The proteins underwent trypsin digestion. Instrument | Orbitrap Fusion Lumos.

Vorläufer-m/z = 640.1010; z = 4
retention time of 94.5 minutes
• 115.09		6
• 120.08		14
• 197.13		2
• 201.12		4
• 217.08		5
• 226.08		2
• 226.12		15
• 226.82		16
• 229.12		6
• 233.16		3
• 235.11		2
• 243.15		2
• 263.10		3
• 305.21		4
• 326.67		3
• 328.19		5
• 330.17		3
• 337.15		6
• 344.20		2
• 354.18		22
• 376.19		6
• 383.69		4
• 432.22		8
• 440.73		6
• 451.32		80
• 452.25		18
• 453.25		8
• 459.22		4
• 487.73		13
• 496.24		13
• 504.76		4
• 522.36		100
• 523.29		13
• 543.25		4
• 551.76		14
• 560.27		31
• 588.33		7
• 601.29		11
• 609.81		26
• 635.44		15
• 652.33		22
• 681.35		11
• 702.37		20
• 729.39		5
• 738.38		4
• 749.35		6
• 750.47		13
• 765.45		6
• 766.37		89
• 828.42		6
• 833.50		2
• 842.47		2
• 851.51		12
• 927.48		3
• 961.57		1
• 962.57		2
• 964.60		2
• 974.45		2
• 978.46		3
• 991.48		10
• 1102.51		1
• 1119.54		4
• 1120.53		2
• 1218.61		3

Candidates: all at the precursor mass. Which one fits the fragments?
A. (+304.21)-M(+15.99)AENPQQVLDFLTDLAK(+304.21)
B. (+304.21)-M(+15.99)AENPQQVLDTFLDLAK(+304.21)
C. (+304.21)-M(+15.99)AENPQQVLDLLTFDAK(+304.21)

(+304.21)-M(+15.99)AENPQQVLDFLTDLAK(+304.21), listed as A. Match counts for b and y ions: 13 for A, 11 for B and 9 for C.

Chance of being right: 99%
Ion assignments: 522.36 is y2 | 766.37 is b4 | 451.32 is y1 | 652.33 is b3 | 354.18 is internal-PQQ | 702.37 is b4-CH4SO | 452.25 is b1 | 226.12 is internal-PQ | 635.44 is y3 | 120.08 is Imm-F | 750.47 is y4 | 523.29 is b2 | 851.51 is y5 | 681.35 is internal-PQQVLD | 991.48 is b6 | 453.25 is internal-PQQV | 588.33 is b3-CH4SO | 376.19 is internal-LDF | 229.12 is internal-LD | 749.35 is b4-NH3 | 328.19 is internal-VLD | 217.08 is internal-TD | 201.12 is internal-LD-CO | 738.38 is a4 | 1119.54 is b7 | 305.21 is whole tag | 263.10 is internal-DF | 330.17 is internal-LTD | 1218.61 is b8 | 927.48 is b6-CH4SO | 235.11 is internal-DF-CO | 974.45 is b6-NH3 | 964.60 is y6 | 833.50 is y5-H2O | 1102.51 is b7-NH3